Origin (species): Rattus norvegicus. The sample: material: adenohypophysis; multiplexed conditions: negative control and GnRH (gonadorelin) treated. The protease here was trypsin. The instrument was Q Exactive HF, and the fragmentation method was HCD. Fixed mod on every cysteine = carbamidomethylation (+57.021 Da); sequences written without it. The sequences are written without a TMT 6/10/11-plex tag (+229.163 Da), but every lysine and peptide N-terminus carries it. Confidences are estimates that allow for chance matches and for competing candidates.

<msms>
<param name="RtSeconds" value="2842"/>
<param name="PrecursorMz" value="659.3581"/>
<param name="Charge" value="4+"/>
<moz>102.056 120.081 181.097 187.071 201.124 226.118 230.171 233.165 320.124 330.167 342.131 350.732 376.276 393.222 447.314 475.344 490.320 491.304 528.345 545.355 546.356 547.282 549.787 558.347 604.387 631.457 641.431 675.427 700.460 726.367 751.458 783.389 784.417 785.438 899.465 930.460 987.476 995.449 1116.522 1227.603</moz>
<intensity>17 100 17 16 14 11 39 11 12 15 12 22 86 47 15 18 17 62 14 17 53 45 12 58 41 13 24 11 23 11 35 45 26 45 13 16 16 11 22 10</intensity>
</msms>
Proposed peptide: LSQPEDQAEINTGSALFIDK
Certainty: 90%
Mods: only the fixed ones
Elemental formula: C110[13C]8H190N26[15N]2O39
Calculated monoisotopic mass: 2633.3954 Da
Precursor mass error: +3.0 ppm
Precursor neutral mass: 2633.403 Da
Stretches of unproven order: L1-Q3, P4-D6, Q7-E9, I10-L16
Marked peaks:
  376.28 y1 +K
  491.30 y2 +D
  604.39 y3 +I
  751.46 y4 +F
  558.35 b3 +LSQ
  899.47 b6 +PED
  1227.60 b9 +QAE
  342.13 int PED
  102.06 imm(E)
  120.08 imm(F)
  230.17 whole tag